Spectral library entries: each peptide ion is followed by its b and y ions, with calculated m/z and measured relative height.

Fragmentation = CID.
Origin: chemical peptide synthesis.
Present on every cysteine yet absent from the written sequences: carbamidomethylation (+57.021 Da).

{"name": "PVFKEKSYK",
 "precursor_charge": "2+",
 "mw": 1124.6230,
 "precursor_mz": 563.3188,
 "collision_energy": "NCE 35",
 "ms2": [[197.128, 21, "b2"], [263.155, 2, "y4^2"], [310.176, 7, "y2"], [344.197, 12, "b3"], [391.724, 2, "y6^2"], [397.208, 21, "y3"], [465.258, 45, "y7^2"], [472.292, 14, "b4"], [490.266, 24, "b8^2"], [514.792, 38, "y8^2"], [525.303, 29, "y4"], [601.334, 17, "b5"], [654.346, 31, "y5"], [729.429, 17, "b6"], [782.441, 31, "y6"], [816.461, 7, "b7"], [929.509, 100, "y7"], [979.525, 36, "b8"], [1028.578, 5, "y8"]]}

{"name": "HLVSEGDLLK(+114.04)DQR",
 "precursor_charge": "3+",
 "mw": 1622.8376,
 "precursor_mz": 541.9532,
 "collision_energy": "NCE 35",
 "ms2": [[175.119, 4, "y1"], [251.150, 17, "b2"], [303.178, 85, "y2"], [312.161, 2, "b6^2"], [330.675, 14, "y4^2"], [350.219, 7, "b3"], [369.674, 3, "b7^2"], [387.217, 23, "y5^2"], [418.204, 37, "y3"], [426.217, 11, "b8^2"], [437.251, 2, "b4"], [443.759, 32, "y6^2"], [482.759, 9, "b9^2"], [501.272, 3, "y7^2"], [529.783, 26, "y8^2"], [566.293, 10, "b5"], [594.304, 4, "y9^2"], [603.828, 8, "b10^2"], [623.315, 6, "b6"], [637.820, 4, "y10^2"], [660.342, 76, "y4"], [661.341, 100, "b11^2"], [687.355, 34, "y11^2"], [725.370, 5, "b12^2"], [738.342, 49, "b7"], [743.897, 10, "y12^2"], [773.426, 25, "y5"], [851.426, 50, "b8"], [886.510, 2, "y6"], [964.510, 25, "b9"]]}

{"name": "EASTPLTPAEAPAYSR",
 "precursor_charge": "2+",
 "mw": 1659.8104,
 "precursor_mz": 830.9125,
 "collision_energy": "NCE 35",
 "ms2": [[262.151, 1, "y2"], [389.167, 3, "b4"], [425.214, 2, "y3"], [486.219, 1, "b5"], [496.251, 2, "y4"], [531.764, 2, "y10^2"], [588.306, 1, "y11^2"], [593.304, 18, "y5"], [599.304, 2, "b6"], [636.833, 40, "y12^2"], [664.341, 34, "y6"], [687.357, 11, "y13^2"], [700.351, 10, "b7"], [730.873, 5, "y14^2"], [766.391, 13, "y15^2"], [793.384, 6, "y7"], [797.404, 3, "b8"], [864.421, 3, "y8"], [961.474, 100, "y9"], [997.484, 5, "b10"], [1062.521, 20, "y10"], [1068.521, 5, "b11"], [1175.605, 2, "y11"], [1272.658, 36, "y12"], [1399.674, 2, "b14"]]}

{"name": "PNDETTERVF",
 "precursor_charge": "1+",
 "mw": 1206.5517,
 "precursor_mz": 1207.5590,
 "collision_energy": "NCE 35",
 "ms2": [[421.256, 10, "y3"], [456.173, 2, "b4"], [550.298, 3, "y4"], [557.220, 2, "b5"], [651.346, 2, "y5"], [752.394, 25, "y6"], [787.310, 1, "b7"], [881.436, 100, "y7"], [943.412, 42, "b8"], [996.463, 14, "y8"], [1042.480, 23, "b9"], [1110.506, 4, "y9"]]}

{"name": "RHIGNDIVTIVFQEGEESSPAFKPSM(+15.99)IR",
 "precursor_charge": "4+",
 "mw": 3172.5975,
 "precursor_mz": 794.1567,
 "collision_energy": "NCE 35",
 "ms2": [[347.175, 8, "b6^2"], [374.213, 1, "y6^2"], [403.717, 6, "b7^2"], [407.251, 1, "b3"], [447.747, 1, "y7^2"], [453.251, 8, "b8^2"], [503.775, 14, "b9^2"], [531.792, 13, "y9^2"], [560.317, 20, "b10^2"], [560.935, 5, "y15^3"], [575.308, 13, "y10^2"], [578.316, 2, "b5"], [603.621, 5, "y16^3"], [609.851, 54, "b11^2"], [619.323, 13, "y5"], [646.662, 3, "b17^3"], [652.644, 13, "y17^3"], [675.673, 2, "b18^3"], [683.345, 36, "y12^2"], [685.667, 12, "y18^3"], [693.343, 7, "b6"], [704.683, 2, "b19^3"], [723.361, 7, "y19^3"], [737.034, 3, "b20^3"], [747.418, 33, "y6"], [757.044, 9, "y20^3"], [760.713, 3, "b21^3"], [776.377, 78, "y14^2"], [806.427, 6, "b7"], [811.936, 41, "b14^2"], [840.447, 31, "b15^2"], [852.434, 2, "b23^3"], [884.785, 2, "b24^3"], [894.487, 1, "y7"], [905.495, 55, "b8"], [913.796, 2, "b25^3"], [960.820, 6, "y26^3"], [962.808, 2, "b26^3"], [965.524, 3, "y8"], [969.489, 15, "b17^2"], [978.462, 100, "y17^2"], [1000.503, 3, "b27^3"], [1006.543, 4, "b9"], [1013.005, 6, "b18^2"], [1027.996, 63, "y18^2"], [1056.521, 11, "b19^2"], [1062.576, 1, "y9"], [1084.538, 11, "y19^2"], [1119.627, 7, "b10"], [1135.062, 21, "y20^2"], [1140.566, 1, "b21^2"], [1184.596, 7, "y21^2"], [1214.101, 2, "b22^2"], [1218.695, 7, "b11"], [1365.764, 2, "b12"]]}

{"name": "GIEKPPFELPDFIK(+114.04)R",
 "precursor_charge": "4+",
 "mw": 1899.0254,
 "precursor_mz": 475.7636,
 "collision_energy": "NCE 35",
 "ms2": [[171.113, 4, "b2"], [311.682, 2, "b6^2"], [339.208, 5, "y4^2"], [417.257, 4, "y2"], [445.248, 13, "y6^2"], [449.737, 1, "b8^2"], [501.790, 4, "y7^2"], [506.279, 1, "b9^2"], [530.341, 1, "y3"], [534.300, 5, "y12^3"], [566.311, 2, "y8^2"], [577.314, 100, "y13^3"], [612.319, 2, "b11^2"], [685.853, 2, "b12^2"], [736.898, 4, "y11^2"], [889.489, 1, "y6"]]}

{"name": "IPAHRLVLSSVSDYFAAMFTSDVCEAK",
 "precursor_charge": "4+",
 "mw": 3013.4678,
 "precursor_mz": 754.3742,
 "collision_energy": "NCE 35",
 "ms2": [[347.193, 4, "y3"], [394.250, 2, "b7^2"], [419.240, 2, "b4"], [450.793, 4, "b8^2"], [455.203, 3, "y8^2"], [494.309, 2, "b9^2"], [507.223, 21, "y4"], [528.737, 6, "y9^2"], [537.825, 3, "b10^2"], [562.638, 4, "b15^3"], [586.318, 23, "b16^3"], [587.359, 10, "b11^2"], [594.257, 6, "y10^2"], [606.292, 12, "y5"], [609.997, 25, "b17^3"], [629.776, 5, "y11^2"], [630.875, 5, "b12^2"], [653.677, 19, "b18^3"], [665.294, 3, "y12^2"], [688.425, 10, "b6"], [702.700, 19, "b19^3"], [721.319, 32, "y6"], [736.382, 74, "b20^3"], [738.828, 4, "y13^2"], [769.920, 10, "b14^2"], [787.494, 5, "b7"], [803.735, 23, "b22^3"], [808.351, 39, "y7"], [820.360, 3, "y14^2"], [836.758, 25, "b23^3"], [843.454, 21, "b15^2"], [866.086, 3, "y23^3"], [877.874, 3, "y15^2"], [878.973, 32, "b16^2"], [890.101, 21, "b24^3"], [900.578, 3, "b8"], [909.398, 39, "y8"], [911.772, 5, "y24^3"], [914.491, 100, "b17^2"], [921.390, 5, "y16^2"], [933.116, 26, "b25^3"], [935.451, 3, "y25^3"], [956.795, 14, "b26^3"], [967.802, 4, "y26^3"], [980.011, 68, "b18^2"], [987.610, 2, "b9"], [1014.440, 2, "y18^2"], [1053.546, 16, "b19^2"], [1056.467, 22, "y9"], [1057.956, 17, "y19^2"], [1074.642, 3, "b10"], [1104.070, 2, "b20^2"], [1114.498, 2, "y20^2"], [1187.507, 4, "y10"], [1205.099, 9, "b22^2"], [1254.633, 3, "b23^2"]]}

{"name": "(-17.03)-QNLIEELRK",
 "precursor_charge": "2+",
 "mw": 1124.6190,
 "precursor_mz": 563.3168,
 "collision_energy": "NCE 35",
 "ms2": [[226.082, 1, "b2"], [303.214, 6, "y2"], [337.695, 1, "y5^2"], [339.166, 45, "b3"], [394.237, 17, "y6^2"], [416.298, 21, "y3"], [450.779, 12, "y7^2"], [452.250, 18, "b4"], [490.264, 1, "b8^2"], [507.801, 1, "y8^2"], [545.341, 47, "y4"], [581.293, 4, "b5"], [674.383, 100, "y5"], [710.336, 2, "b6"], [787.467, 21, "y6"], [900.551, 1, "y7"], [979.521, 13, "b8"]]}

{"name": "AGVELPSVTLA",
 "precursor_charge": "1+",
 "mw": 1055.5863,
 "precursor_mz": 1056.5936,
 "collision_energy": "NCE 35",
 "ms2": [[470.261, 5, "b5"], [490.287, 2, "y5"], [567.314, 2, "b6"], [587.340, 56, "y6"], [654.346, 5, "b7"], [700.424, 13, "y7"], [753.414, 53, "b8"], [829.467, 4, "y8"], [854.462, 42, "b9"], [928.535, 1, "y9"], [967.546, 100, "b10"], [985.556, 1, "y10"]]}

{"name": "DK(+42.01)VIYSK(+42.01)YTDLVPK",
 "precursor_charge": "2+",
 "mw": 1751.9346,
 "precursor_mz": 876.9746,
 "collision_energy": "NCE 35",
 "ms2": [[244.166, 1, "y2"], [286.140, 8, "b2"], [343.234, 12, "y3"], [385.208, 29, "b3"], [456.318, 4, "y4"], [498.292, 14, "b4"], [571.345, 10, "y5"], [661.356, 12, "b5"], [672.393, 10, "y6"], [734.408, 2, "y12^2"], [748.388, 6, "b6"], [803.922, 2, "b13^2"], [819.461, 2, "y13^2"], [835.456, 19, "y7"], [918.493, 8, "b7"], [1005.562, 9, "y8"], [1081.556, 7, "b8"], [1092.594, 36, "y9"], [1182.604, 7, "b9"], [1255.657, 58, "y10"], [1297.631, 6, "b10"], [1368.741, 33, "y11"], [1410.715, 25, "b11"], [1467.809, 13, "y12"], [1509.784, 100, "b12"]]}

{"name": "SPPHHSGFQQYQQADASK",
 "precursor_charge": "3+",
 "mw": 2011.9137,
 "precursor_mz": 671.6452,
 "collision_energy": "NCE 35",
 "ms2": [[234.145, 1, "y2"], [246.127, 3, "y5^2"], [305.182, 8, "y3"], [374.185, 9, "y7^2"], [419.204, 4, "b4"], [420.209, 9, "y4"], [424.196, 5, "b8^2"], [455.717, 14, "y8^2"], [488.225, 28, "b9^2"], [491.246, 16, "y5"], [519.746, 7, "y9^2"], [552.255, 53, "b10^2"], [556.263, 11, "b5"], [583.775, 12, "y10^2"], [619.305, 38, "y6"], [633.786, 71, "b11^2"], [643.295, 29, "b6"], [657.310, 25, "y11^2"], [697.815, 25, "b12^2"], [700.316, 8, "b7"], [729.336, 13, "y13^2"], [747.363, 32, "y7"], [761.845, 11, "b13^2"], [797.363, 22, "b14^2"], [847.385, 12, "b8"], [854.877, 30, "b15^2"], [866.395, 12, "y15^2"], [890.395, 21, "b16^2"], [910.427, 33, "y8"], [914.922, 100, "y16^2"], [933.911, 24, "b17^2"], [975.443, 8, "b9"], [1038.485, 13, "y9"], [1103.502, 5, "b10"]]}

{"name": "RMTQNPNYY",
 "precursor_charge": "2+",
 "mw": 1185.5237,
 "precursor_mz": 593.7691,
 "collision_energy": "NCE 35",
 "ms2": [[182.081, 2, "y1"], [345.145, 5, "y2"], [421.701, 4, "b7^2"], [503.232, 100, "b8^2"], [517.255, 6, "b4"], [556.240, 11, "y4"], [631.298, 19, "b5"], [670.283, 4, "y5"], [842.394, 9, "b7"], [1005.457, 9, "b8"]]}

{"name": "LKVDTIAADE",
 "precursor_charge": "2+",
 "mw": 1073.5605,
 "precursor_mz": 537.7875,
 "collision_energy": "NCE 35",
 "ms2": [[242.186, 15, "b2"], [263.087, 59, "y2"], [334.124, 19, "y3"], [341.255, 4, "b3"], [371.229, 5, "b7^2"], [405.162, 65, "y4"], [406.747, 5, "b8^2"], [456.282, 21, "b4"], [464.261, 54, "b9^2"], [481.245, 6, "y9^2"], [518.246, 17, "y5"], [557.329, 13, "b5"], [619.293, 17, "y6"], [670.413, 100, "b6"], [734.320, 10, "y7"], [741.451, 61, "b7"], [812.488, 90, "b8"], [833.389, 34, "y8"], [927.515, 59, "b9"], [961.484, 2, "y9"]]}